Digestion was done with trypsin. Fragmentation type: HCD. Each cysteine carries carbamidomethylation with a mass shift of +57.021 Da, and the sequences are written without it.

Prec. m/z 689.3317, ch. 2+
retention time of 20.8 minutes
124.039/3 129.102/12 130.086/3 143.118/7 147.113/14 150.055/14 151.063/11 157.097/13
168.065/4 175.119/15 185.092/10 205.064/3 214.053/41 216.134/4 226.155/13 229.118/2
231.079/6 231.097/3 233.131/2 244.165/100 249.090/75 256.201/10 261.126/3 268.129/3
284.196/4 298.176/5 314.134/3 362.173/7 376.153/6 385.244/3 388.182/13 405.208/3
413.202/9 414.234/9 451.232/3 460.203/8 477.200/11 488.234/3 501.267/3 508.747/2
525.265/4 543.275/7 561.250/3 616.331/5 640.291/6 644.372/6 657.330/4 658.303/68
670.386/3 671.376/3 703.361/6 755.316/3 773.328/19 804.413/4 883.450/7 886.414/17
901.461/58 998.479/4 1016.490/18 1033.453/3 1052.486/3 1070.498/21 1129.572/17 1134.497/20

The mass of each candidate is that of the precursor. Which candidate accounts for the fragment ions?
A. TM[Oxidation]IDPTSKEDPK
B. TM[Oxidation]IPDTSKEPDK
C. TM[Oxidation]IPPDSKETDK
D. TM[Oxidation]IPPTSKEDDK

It's A: TM[Oxidation]IDPTSKEDPK.

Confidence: secure, 99%
Fragment matches: 129.102 = y1-H2O; 130.086 = y1-NH3; 147.113 = y1; 185.092 = b2-CH4SO; 216.134 = int SK; 226.155 = y2-H2O; 229.118 = int ID; 231.079 = b2-H2O; 233.131 = int M[Oxidation]I-CO; 244.165 = y2; 249.090 = b2; 261.126 = int M[Oxidation]I; 298.176 = b3-CH4SO; 314.134 = int DPT; 362.173 = b3; 376.153 = int M[Oxidation]ID; 413.202 = b4-CH4SO; 414.234 = int PTSK; 451.232 = y8 2+; 460.203 = int SKED; 477.200 = b4; 488.234 = y4; 508.747 = y9 2+; 543.275 = int PTSKE; 616.331 = y5; 657.330 = parent-CH4SO 2+; 658.303 = int PTSKED; 703.361 = y6; 804.413 = y7; 883.450 = y8-H2O; 901.461 = y8; 998.479 = y9-H2O; 1016.490 = y9; 1070.498 = b10-CH4SO; 1129.572 = y10; 1134.497 = b10